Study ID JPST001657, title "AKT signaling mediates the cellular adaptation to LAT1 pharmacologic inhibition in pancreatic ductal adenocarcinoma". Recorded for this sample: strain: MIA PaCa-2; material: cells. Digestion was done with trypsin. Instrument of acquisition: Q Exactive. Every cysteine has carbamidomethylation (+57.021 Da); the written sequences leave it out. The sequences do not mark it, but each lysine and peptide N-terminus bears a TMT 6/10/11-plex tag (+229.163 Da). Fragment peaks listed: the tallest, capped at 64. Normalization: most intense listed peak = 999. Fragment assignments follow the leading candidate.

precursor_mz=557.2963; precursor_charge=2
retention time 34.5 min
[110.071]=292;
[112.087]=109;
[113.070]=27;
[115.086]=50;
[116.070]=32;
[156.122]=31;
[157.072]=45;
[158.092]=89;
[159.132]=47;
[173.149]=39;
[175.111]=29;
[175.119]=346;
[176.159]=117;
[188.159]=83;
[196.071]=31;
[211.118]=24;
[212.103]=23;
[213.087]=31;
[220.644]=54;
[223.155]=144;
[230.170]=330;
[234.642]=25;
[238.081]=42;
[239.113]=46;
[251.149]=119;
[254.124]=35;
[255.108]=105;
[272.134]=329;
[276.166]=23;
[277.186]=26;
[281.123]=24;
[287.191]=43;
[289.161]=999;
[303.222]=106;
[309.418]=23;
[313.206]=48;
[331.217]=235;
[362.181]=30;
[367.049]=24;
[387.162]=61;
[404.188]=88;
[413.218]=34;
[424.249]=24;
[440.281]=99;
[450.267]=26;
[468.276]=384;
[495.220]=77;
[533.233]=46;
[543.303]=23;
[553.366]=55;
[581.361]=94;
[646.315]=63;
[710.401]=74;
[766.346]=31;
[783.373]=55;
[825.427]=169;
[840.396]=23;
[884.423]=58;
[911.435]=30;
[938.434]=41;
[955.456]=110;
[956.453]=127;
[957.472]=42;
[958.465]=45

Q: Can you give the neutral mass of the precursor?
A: Result 1112.578 Da; calc: (m/z − 1.00728) × 2.

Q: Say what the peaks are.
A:
mz,ion
110.07,imm H
112.09,imm R-NH3
158.09,y1-NH3
175.12,y1
223.16,int HL-CO
230.17,whole tag
251.15,int HL
272.13,y2-NH3
289.16,y2
303.22,a1
331.22,b1
387.16,y3-NH3
404.19,y3
413.22,b5^2
440.28,a2
450.27,b2-H2O
468.28,b2
495.22,int HLEN[Deamidated]
533.23,y4
553.37,a3
581.36,b3
646.32,y5
710.40,b4
766.35,y6-NH3
783.37,y6
825.43,b5

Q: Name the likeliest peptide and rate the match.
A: THLEN[Deamidated]NR
Confidence: almost certain, 99%
Alternatives: nothing close

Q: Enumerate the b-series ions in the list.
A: b1, b2, b3, b4 and b5.

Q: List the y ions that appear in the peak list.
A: y1, y2, y3, y4, y5 and y6.

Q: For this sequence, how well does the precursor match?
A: The computed m/z is 557.2961; the error is therefore +0.3 ppm.